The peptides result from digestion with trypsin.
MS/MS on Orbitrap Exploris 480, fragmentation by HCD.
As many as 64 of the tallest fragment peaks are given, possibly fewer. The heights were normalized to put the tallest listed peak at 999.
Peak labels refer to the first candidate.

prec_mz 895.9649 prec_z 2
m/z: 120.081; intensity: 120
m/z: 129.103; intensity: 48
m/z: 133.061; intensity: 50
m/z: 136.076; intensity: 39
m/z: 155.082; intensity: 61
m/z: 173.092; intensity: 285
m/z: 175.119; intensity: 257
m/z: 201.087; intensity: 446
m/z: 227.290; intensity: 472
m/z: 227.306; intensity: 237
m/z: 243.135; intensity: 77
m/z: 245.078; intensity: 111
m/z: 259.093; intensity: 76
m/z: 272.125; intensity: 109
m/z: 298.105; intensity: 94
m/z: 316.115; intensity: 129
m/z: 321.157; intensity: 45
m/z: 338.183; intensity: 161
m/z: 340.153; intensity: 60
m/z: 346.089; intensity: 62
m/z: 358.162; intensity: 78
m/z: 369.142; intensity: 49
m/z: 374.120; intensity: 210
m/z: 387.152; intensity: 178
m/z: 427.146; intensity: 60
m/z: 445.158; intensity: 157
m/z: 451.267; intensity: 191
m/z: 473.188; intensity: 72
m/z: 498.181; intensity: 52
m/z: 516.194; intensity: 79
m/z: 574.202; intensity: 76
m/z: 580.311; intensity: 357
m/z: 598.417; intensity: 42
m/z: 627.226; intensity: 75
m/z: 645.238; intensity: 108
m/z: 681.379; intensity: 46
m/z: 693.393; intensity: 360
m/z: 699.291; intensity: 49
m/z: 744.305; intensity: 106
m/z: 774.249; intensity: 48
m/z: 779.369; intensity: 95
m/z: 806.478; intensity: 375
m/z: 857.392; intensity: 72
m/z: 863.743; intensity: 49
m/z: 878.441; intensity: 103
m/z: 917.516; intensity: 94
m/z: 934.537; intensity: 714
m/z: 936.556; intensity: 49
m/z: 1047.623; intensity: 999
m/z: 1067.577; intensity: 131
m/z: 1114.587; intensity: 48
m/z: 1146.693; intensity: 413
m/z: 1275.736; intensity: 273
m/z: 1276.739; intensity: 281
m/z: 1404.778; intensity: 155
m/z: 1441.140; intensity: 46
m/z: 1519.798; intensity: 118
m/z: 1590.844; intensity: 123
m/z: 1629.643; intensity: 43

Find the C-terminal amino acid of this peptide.
Arginine, R.

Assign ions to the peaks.
175.119 [y1 +R], 338.183 [y2 +Y], 451.267 [y3 +L], 580.311 [y4 +E], 693.393 [y5 +L], 806.478 [y6 +I], 934.537 [y7 +Q], 1047.623 [y8 +L], 1146.693 [y9 +V], 1275.736 [y10 +E], 1404.778 [y11 +E], 1519.798 [y12 +D], 1590.844 [y13 +A], 201.087 [b2 +AE], 272.125 [b3 +A], 387.152 [b4 +D], 516.194 [b5 +E], 645.238 [b6 +E], 744.305 [b7 +V], 857.392 [b8 +L], 321.157 [y2-NH3], 917.516 [y7-NH3], 369.142 [b4-H2O], 498.181 [b5-H2O], 627.226 [b6-H2O], 173.092 [a2], 243.135 [LE internal], 245.078 [DE internal], 259.093 [EE internal], 298.105 [EAD-H2O internal], 316.115 [EAD internal], 340.153 [EEV-H2O internal], 358.162 [EEV internal], 374.120 [DEE internal], 445.158 [EADE internal], 473.188 [DEEV internal], 136.076 [immonium Y], 1276.739 [y10 M+1]

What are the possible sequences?
AEADEEVLQILELYR (99%)

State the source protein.
Proline--tRNA ligase, cytoplasmic (At3g62120, Q9M1R2), residues 213 to 227; the same sequence is also encoded elsewhere (other genes: 3).

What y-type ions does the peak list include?
y1, y2, y3, y4, y5, y6, y7, y8, y9, y10, y11, y12 and y13.